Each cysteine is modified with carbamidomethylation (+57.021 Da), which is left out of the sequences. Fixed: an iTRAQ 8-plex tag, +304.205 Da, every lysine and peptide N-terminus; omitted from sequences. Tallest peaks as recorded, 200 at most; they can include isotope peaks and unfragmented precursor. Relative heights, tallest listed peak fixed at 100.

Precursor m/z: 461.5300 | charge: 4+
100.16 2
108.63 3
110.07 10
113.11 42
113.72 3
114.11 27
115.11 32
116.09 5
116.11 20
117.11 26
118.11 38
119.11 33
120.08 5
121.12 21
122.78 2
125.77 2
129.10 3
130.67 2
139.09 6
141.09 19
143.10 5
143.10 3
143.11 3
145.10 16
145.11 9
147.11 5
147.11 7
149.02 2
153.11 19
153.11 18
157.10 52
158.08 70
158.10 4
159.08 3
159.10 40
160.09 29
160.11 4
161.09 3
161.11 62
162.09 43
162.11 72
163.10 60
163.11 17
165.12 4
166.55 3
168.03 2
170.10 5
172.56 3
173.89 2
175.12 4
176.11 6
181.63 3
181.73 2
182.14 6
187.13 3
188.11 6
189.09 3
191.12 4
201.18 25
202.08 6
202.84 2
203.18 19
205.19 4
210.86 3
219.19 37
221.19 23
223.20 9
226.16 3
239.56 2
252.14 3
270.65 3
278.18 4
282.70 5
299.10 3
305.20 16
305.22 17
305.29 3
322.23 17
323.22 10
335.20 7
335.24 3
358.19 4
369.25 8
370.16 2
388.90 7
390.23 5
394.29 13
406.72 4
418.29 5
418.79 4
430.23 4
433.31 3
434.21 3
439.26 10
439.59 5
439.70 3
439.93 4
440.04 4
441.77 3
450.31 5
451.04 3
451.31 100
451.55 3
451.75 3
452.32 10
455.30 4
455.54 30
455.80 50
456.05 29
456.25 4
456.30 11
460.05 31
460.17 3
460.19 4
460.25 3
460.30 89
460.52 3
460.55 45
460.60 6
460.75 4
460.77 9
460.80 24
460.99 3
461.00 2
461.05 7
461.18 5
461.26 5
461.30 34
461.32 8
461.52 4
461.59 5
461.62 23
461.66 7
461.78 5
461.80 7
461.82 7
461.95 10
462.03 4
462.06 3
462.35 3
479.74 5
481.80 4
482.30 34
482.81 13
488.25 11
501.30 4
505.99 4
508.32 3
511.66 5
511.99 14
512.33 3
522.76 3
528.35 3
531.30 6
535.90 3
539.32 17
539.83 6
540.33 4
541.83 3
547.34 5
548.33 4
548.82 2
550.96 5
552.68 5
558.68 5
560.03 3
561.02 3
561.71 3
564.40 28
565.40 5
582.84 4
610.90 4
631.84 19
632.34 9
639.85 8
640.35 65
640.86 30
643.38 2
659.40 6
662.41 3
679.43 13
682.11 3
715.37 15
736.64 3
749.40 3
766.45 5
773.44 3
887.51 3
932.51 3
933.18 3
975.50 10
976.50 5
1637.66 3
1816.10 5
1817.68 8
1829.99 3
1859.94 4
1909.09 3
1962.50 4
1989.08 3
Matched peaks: y1 at 451.31, y1++ at 226.16, y2 at 564.40, y2++ at 282.70, y3 at 679.43, y4 at 766.45, b2 at 531.30, b3++ at 482.30, b4++ at 539.32, b5++ at 582.84, b6++ at 640.35, y1-H2O at 433.31, b6-NH3++ at 631.84, int KNSD at 749.40, tag ion at 305.22, reporter at 113.11, reporter at 114.11, reporter at 115.11, reporter at 116.11, reporter at 117.11, reporter at 118.11, reporter at 119.11, reporter at 121.12, y1 iso1 at 452.32, b3++ iso1 at 482.81, b4++ iso1 at 539.83, b4++ iso2 at 540.33, y2 iso1 at 565.40, b6-NH3++ iso1 at 632.34, b6++ iso1 at 640.86
Possible identities:
1) PEKNSDIK, 99%
Modifications: only the fixed ones
Precursor neutral mass: 1842.091 Da
Stretches of unproven order: P1-E2

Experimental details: Species of origin: Phaeodactylum tricornutum. Sample conditions: material: cells; fraction: fraction 3. The measurements were made on LTQ Orbitrap Velos.